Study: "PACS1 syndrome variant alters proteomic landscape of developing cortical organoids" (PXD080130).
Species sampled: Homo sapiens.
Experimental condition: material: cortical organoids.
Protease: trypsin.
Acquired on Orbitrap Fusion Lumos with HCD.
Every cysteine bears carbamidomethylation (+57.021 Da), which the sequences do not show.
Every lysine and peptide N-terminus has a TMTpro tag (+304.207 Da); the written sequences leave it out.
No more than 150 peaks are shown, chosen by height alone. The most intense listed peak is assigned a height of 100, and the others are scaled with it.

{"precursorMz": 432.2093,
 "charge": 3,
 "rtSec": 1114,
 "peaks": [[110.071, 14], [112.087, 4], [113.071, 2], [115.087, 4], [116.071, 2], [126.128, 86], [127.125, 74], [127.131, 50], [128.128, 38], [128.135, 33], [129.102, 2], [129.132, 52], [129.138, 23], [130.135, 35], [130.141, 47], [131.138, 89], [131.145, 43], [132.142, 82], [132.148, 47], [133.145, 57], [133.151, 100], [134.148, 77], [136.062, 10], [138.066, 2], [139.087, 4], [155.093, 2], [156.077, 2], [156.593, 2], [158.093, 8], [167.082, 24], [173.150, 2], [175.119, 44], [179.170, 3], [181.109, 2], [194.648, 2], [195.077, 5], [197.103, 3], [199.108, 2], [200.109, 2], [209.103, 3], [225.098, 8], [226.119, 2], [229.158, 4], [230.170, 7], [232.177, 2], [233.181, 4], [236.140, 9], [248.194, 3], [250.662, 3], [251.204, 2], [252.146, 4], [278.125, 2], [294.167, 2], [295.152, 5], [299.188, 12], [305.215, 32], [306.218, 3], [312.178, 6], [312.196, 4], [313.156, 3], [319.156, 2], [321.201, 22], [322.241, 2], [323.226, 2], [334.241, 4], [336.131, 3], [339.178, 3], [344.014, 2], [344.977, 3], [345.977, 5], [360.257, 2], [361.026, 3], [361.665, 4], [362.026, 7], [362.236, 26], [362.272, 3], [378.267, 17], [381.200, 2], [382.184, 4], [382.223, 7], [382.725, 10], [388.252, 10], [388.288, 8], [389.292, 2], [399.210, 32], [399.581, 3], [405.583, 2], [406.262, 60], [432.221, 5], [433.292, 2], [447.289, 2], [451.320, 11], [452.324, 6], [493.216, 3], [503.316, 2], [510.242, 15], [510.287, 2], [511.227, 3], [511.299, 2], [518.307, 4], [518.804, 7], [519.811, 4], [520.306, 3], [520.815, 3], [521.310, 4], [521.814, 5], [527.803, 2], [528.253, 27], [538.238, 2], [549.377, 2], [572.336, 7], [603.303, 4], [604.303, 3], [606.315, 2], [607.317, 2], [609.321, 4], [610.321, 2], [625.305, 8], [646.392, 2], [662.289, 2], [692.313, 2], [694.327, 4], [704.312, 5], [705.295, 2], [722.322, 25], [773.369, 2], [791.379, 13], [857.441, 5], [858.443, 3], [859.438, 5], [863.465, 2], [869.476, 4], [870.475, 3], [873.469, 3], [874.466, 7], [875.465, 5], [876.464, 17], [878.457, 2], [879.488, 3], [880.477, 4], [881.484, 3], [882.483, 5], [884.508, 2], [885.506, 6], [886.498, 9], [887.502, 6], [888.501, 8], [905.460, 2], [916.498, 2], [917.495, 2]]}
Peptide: TPS(+79.97)PESHR - 0.99
Precursor error: +1.7 ppm; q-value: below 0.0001; Measured neutral mass: 1293.606 Da
Annotated peaks: 133.151 reporter, 131.138 reporter, 126.128 reporter, 132.142 reporter, 134.148 reporter, 127.125 reporter, 406.262 b1, 133.145 reporter, 129.132 reporter, 127.131 reporter, 130.141 reporter, 132.148 reporter, 175.119 y1, 131.145 reporter, 128.128 reporter, 130.135 reporter, 128.135 reporter, 399.210 y3, 305.215 tag ion, 528.253 y4, 129.138 reporter, 378.267 a1, 510.242 y4-H2O, 110.071 imm. H, 791.379 y7-H3PO4, 625.305 y5, 158.093 y1-NH3, 572.336 b3-H3PO4, 312.178 y2, 295.152 y2-NH3, 382.184 y3-NH3, 694.327 y6-H3PO4, 112.087 imm. R-NH3, 313.156 y5 2+, 306.218 tag ion M+1, 511.227 y4-NH3, 200.109 y3 2+, 156.593 y2 2+, 503.316 b2, 381.200 y3-H2O, 294.167 y2-H2O